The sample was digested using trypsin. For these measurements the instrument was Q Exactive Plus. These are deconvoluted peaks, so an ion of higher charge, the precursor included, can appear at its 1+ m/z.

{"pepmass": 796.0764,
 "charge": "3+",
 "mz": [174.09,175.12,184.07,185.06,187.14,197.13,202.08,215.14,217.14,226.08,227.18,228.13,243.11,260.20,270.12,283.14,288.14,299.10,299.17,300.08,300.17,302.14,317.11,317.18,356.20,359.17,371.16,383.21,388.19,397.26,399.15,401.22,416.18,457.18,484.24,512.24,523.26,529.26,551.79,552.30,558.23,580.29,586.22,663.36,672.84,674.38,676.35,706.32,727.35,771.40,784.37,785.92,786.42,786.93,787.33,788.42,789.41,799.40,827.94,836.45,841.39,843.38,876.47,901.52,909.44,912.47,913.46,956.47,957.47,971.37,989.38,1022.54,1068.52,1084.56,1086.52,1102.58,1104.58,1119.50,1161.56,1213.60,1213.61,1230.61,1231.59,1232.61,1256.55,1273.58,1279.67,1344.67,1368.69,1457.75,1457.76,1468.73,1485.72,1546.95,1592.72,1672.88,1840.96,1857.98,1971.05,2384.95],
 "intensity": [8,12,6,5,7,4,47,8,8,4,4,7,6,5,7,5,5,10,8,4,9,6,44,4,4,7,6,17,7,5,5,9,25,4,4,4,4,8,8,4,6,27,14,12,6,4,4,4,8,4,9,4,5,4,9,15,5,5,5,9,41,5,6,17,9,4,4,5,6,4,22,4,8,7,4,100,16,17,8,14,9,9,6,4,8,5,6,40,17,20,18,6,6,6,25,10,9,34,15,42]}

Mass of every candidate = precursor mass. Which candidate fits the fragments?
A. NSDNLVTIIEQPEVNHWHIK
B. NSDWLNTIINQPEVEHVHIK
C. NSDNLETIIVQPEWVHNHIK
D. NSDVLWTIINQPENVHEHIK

D fits best.

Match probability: 99%
Explained peaks: 174.09: a2, 184.07: b2-H2O, 185.06: b2-NH3, 187.14: internal TI-CO, 197.13: internal TI-H2O, 202.08: b2, 215.14: internal TI, 227.18: internal II, 228.13: internal IN, 243.11: internal NQ, 260.20: y2, 270.12: internal WT-H2O, 288.14: internal WT, 299.10: b3-H2O, 300.08: b3-NH3, 300.17: internal LW, 302.14: internal SDV, 317.11: b3, 356.20: internal INQ, 383.21: internal LWT-H2O, 388.19: a4, 397.26: y3, 399.15: b4-NH3, 401.22: internal LWT, 416.18: b4, 512.24: b5-NH3, 529.26: b5, 551.79: y9^2+, 663.36: y5, 672.84: y11^2+, 706.32: internal PENVHE, 785.92: y13^2+, 827.94: y14-NH3^2+, 836.45: y14^2+, 876.47: y7, 1084.56: y9-H2O, 1213.60: y10-NH3, 1344.67: y11, 1457.75: y12, 1840.96: y15-NH3, 1857.98: y15, 1971.05: y16